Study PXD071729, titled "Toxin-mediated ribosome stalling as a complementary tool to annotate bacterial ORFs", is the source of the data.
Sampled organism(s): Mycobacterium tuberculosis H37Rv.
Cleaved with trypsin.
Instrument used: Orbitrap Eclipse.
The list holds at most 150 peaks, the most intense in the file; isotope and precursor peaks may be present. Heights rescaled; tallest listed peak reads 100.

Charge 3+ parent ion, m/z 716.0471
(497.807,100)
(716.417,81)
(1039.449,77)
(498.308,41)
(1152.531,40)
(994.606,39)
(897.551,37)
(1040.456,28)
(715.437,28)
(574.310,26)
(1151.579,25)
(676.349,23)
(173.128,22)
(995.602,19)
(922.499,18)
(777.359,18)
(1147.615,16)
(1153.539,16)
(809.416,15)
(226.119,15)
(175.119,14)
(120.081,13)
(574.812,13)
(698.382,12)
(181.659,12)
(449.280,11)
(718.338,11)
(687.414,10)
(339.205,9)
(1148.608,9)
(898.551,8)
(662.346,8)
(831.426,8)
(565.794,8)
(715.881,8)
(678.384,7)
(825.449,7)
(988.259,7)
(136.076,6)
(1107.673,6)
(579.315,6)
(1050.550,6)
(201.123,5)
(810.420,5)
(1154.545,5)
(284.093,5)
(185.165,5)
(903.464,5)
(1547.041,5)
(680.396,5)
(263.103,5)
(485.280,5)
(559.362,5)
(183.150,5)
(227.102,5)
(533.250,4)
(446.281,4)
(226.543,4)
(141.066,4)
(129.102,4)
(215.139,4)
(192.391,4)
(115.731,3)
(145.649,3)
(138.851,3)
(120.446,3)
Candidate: NRVEYDFDLPPIQLTAVR - probable
PTMs: none
Elemental formula: C97H152N26O29
Explained intensity: 51%
From protein: Polyketide synthase Pks13 (pks13, I6X8D2)
Protein's organism: Mycobacterium tuberculosis
Measured neutral mass: 2145.119 Da
Order not fixed by the main ion series: N1-D6, F7-D8, P11-I12, L14-V17
What each peak is:
ion	m/z
imm(F)	120.08
imm(Y)	136.08
y1	175.12
int. LT	215.14
int. DF	263.10
int. PIQ	339.21
y8^2	449.28
y9^2	497.81
y9^2 13C	498.31
y5	559.36
y6	687.41
b6	777.36
y8	897.55
y8 13C	898.55
y9	994.61
y9 13C	995.60
b8	1039.45
b8 13C	1040.46
b9	1152.53
b9 13C	1153.54
b9 13C2	1154.55